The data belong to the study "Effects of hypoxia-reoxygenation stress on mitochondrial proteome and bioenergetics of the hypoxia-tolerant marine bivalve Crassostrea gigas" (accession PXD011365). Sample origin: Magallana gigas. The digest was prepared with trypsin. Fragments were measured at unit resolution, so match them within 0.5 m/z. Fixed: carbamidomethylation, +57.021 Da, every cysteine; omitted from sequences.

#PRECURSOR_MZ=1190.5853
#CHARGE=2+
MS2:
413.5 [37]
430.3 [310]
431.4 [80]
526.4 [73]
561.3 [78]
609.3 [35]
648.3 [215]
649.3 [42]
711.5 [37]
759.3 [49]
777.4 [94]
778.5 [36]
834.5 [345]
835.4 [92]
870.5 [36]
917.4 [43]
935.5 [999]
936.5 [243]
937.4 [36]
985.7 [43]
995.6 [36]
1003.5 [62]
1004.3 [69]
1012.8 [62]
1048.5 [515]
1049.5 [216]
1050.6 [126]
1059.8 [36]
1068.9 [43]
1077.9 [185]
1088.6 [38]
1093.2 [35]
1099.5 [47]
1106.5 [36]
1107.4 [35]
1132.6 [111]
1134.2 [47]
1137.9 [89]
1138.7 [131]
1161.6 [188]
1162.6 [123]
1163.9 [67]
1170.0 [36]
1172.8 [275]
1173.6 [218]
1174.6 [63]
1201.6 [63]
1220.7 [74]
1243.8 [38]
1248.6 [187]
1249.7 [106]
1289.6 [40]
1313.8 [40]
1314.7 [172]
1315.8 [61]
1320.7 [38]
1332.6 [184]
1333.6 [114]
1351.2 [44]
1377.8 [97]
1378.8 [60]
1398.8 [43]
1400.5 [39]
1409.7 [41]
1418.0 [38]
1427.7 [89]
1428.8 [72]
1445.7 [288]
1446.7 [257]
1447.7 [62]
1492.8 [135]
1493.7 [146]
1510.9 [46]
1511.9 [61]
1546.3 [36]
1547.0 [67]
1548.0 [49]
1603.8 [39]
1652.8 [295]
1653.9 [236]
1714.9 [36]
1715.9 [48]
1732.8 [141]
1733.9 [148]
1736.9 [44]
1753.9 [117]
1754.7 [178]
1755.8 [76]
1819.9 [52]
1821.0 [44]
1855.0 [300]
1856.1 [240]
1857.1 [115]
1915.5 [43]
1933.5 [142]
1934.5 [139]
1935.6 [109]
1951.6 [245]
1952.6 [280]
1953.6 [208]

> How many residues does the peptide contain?
Length: 22 residues.

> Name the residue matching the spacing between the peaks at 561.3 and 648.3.
Measured gap 87.0 versus residue mass 87.0: a match to serine (S).

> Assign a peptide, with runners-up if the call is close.
IIEGITTCDESLITGESMPVSK
Match probability: 0.99

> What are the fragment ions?
y4 at 430.3 | y5 at 561.3 | y6 at 648.3 | y7 at 777.4 | y8 at 834.5 | y9 at 935.5 | y10 at 1048.5 | y11 at 1161.6 | y12 at 1248.6 | y13 at 1377.8 | y14 at 1492.8 | y15 at 1652.8 | y16 at 1753.9 | y17 at 1855.0 | y21(2+) at 1134.2 | b5 at 526.4 | b9 at 1003.5 | b10 at 1132.6 | b12 at 1332.6 | b13 at 1445.7 | b15 at 1603.8 | b16 at 1732.8 | b17 at 1819.9 | y9-H2O at 917.4 | b6-H2O at 609.3 | b8-H2O at 870.5 | b11-H2O at 1201.6 | b12-H2O at 1314.7 | b13-H2O at 1427.7 | b16-H2O at 1714.9 | y4 M+1 at 431.4 | y6 M+1 at 649.3 | y7 M+1 at 778.5 | y8 M+1 at 835.4 | y9 M+1 at 936.5 | y10 M+1 at 1049.5 | y11 M+1 at 1162.6 | y12 M+1 at 1249.7 | b12-H2O M+1 at 1315.8 | b12 M+1 at 1333.6 | y13 M+1 at 1378.8 | b13-H2O M+1 at 1428.8 | b13 M+1 at 1446.7 | y14 M+1 at 1493.7 | y15 M+1 at 1653.9 | b16 M+1 at 1733.9 | b17 M+1 at 1821.0 | y17 M+1 at 1856.1

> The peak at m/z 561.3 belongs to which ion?
The ion observed at m/z 561.3 is y5. It represents the last 5 residues (MPVSK), charge 1+.